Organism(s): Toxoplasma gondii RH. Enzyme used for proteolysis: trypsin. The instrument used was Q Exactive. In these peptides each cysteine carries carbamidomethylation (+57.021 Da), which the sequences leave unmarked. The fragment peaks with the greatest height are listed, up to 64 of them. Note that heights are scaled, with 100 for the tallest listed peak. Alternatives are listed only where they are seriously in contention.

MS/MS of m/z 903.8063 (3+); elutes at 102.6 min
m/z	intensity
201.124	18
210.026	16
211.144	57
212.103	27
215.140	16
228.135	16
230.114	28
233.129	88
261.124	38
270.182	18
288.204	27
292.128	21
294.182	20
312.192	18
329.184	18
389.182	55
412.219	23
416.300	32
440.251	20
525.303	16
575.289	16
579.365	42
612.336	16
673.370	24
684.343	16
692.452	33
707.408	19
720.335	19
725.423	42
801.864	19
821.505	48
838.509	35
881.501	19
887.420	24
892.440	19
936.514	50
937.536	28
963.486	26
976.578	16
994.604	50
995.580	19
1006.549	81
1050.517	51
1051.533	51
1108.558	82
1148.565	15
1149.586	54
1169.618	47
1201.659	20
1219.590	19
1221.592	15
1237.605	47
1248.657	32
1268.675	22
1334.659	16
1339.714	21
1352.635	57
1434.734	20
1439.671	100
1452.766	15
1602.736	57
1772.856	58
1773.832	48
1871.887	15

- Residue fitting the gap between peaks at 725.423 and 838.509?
  The gap comes to 113.086. The residue that fits is leucine or isoleucine (L/I), residue mass 113.084.

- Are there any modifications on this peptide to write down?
  None.

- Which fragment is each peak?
  288.204 = y2 +LR, 416.300 = y3 +K, 579.365 = y4 +Y, 692.452 = y5 +L, 936.514 = y7 +DE, 1051.533 = y8 +D, 1108.558 = y9 +G, 1237.605 = y10 +E, 1352.635 = y11 +D, 1439.671 = y12 +S, 720.335 = y12++, 1602.736 = y13 +Y, 801.864 = y13++, 1772.856 = y15 +GL, 1871.887 = y16 +V, 211.144 = b2 +LP, 725.423 = b7, 838.509 = b8 +L, 994.604 = b10 +VG, 1219.590 = y10-H2O, 707.408 = b7-H2O, 976.578 = b10-H2O, 212.103 = int TQ-H2O, 215.140 = int LT, 230.114 = int TQ, 270.182 = int LVG, 294.182 = int PLT-H2O, 312.192 = int PLT, 440.251 = int PLTQ, 612.336 = int PLTQTA

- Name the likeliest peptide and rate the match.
  1. LPLTQTALVGLYSDEGDDELYKLR | confident

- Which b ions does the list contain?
  b2, b7, b8 and b10.

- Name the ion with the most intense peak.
  Ion: y12. m/z: 1439.671. Corresponds to the last 12 residues (SDEGDDELYKLR), charge 1+.

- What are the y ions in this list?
  y2, y3, y4, y5, y7, y8, y9, y10, y11, y12, y13, y15 and y16.